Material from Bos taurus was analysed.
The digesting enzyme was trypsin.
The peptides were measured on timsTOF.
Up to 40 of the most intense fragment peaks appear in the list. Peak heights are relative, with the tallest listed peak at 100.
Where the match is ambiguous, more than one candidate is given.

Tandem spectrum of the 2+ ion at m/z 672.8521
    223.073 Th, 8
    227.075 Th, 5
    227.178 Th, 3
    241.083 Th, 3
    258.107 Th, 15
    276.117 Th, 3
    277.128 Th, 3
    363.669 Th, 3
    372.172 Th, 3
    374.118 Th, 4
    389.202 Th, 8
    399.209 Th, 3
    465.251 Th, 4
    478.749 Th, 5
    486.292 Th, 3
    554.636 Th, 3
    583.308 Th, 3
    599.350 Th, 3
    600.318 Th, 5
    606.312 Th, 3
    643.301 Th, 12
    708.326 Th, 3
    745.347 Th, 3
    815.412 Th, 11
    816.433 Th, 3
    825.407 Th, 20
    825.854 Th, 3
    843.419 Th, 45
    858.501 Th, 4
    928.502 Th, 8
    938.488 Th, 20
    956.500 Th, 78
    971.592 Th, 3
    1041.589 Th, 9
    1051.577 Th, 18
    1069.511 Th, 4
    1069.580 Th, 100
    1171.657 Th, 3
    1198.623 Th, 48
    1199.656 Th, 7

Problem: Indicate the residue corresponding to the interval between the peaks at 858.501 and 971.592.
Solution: Here the gap is 113.091, a match for leucine or isoleucine (L/I) with its residue mass of 113.084.

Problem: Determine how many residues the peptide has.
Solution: Residues: 11.

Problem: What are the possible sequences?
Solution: EDELRTVLLEQ
Posterior probability: 0.99

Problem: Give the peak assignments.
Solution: 276.12 [y2 +EQ]; 389.20 [y3 +L]; 858.50 [y7]; 971.59 [y8 +L]; 486.29 [y8++]; 374.12 [b3 +EDE]; 643.30 [b5 +LR]; 843.42 [b7 +TV]; 956.50 [b8 +L]; 478.75 [b8++]; 1069.58 [b9 +L]; 1198.62 [b10 +E]; 258.11 [y2-H2O]; 372.17 [y3-NH3]; 363.67 [b6-H2O++]; 825.41 [b7-H2O]; 938.49 [b8-H2O]; 1051.58 [b9-H2O]; 928.50 [a8]; 1041.59 [a9]

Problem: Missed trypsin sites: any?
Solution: 1, on the C-terminal side of R5.